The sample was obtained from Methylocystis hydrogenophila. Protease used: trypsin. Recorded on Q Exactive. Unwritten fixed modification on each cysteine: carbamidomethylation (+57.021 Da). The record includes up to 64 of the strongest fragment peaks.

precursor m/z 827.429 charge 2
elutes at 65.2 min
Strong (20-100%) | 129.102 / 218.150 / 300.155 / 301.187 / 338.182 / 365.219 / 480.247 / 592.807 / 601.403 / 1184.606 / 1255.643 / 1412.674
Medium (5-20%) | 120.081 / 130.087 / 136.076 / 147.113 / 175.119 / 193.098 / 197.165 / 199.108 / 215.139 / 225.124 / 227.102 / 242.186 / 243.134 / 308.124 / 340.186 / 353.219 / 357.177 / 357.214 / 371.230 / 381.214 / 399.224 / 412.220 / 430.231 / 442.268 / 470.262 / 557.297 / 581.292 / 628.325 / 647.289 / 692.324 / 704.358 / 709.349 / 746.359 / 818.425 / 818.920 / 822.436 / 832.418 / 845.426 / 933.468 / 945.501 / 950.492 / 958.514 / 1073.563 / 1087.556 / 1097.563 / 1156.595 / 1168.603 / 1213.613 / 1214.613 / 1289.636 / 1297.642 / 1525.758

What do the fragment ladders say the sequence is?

Taking the precursor at m/z 827.429 with its charge of 2+, we get a neutral mass of 1652.843 Da.

In the y series, reading runs from the C-terminus and begins at water plus a proton (19.018):
y1 175.119: +156.101 = R
y2 338.182: +163.063 = Y
y? 647.289: +309.107 = a stretch that the mass alone does not identify
y? 746.359: +99.070 = V
y? 845.426: +99.067 = V
y? 958.514: +113.088 = L/I
y? 1087.556: +129.042 = E
y? 1184.606: +97.050 = P
y? 1255.643: +71.037 = A
Beyond the last y ion, up to the whole peptide (MH+): 398.21 = a stretch that the mass alone does not identify

The b series is read from the N-terminus and starts from a proton (1.007):
b2 243.134: +242.127 = a mass that would fit E + L/I, or K + N
b3 300.155: +57.021 = G
b4 399.224: +99.069 = V
b5 470.262: +71.038 = A

Reading, N- to C-terminus: {242.127}GVAPELVV{309.107}YR (unresolved stretches are given as masses). Leu and Ile weigh the same, so both are written L.

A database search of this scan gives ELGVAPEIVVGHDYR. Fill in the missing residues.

Gap 242.127 -> EL (242.127)
Gap 309.107 -> GHD (309.107)
The peptide's calculated mass is 1652.852 Da.

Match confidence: confident, 99%
Ions assigned:
136.08	Imm-Y
175.12	y1
215.14	a2
225.12	b2-H2O
243.13	b2
300.16	b3
338.18	y2
340.19	internal PEI
371.23	a4
381.21	b4-H2O
399.22	b4
442.27	a5
470.26	b5
592.81	y10++
628.33	y11++
647.29	y5
746.36	y6
818.43	prec-H2O++
818.92	prec-NH3++
845.43	y7
958.51	y8
1087.56	y9
1184.61	y10
1255.64	y11